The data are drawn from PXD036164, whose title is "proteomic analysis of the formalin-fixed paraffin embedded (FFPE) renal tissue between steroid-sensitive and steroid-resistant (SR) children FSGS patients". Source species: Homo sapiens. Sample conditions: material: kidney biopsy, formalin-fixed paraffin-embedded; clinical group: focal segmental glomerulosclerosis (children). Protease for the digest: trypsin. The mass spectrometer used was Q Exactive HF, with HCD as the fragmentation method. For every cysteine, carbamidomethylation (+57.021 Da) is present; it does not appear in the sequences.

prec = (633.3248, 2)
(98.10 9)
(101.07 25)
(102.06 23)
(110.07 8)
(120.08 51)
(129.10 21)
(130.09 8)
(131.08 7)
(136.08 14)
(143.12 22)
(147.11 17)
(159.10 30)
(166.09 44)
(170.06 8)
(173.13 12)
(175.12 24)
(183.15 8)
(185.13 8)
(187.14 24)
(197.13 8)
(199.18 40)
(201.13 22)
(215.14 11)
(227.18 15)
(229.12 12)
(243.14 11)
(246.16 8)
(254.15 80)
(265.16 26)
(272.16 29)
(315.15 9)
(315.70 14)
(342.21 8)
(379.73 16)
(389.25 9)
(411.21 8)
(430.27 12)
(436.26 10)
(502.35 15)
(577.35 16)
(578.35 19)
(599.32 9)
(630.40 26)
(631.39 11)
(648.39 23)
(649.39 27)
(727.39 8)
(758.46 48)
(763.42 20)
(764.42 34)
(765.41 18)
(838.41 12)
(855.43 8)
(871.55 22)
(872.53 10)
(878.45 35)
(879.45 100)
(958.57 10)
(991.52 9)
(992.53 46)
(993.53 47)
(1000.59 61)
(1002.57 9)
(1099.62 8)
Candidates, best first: {"[Gln->pyro-Glu]-QIWQQYFAAK": "90%"}
Formula: C62H84N14O15 | Calculated mass: 1264.6241 Da | Matched intensity: 18% | Cleavages seen: 5 of 9 | Protein match: ATP synthase mitochondrial F1 complex assembly factor 1 (ATPAF1, Q5TC12) | Order not shown by the fragments: Q1-W3, F7-A9
Annotation:
- imm(Q), 101.07
- imm(F), 120.08
- y1-H2O, 129.10
- y1-NH3, 130.09
- imm(Y), 136.08
- y1, 147.11
- a2, 197.13
- y2-NH3, 201.13
- y3-NH3, 272.16
- b3, 411.21
- y4, 436.26
- y5, 599.32
- y6, 727.39
- y7-NH3, 838.41
Apparently also in the isolation window: ASLIDDAFALAR, charge 2, m/z 631.85; its peaks: y1 175.12, y2 246.16, y5 577.35, y6 648.39, y7 763.42, y8 878.45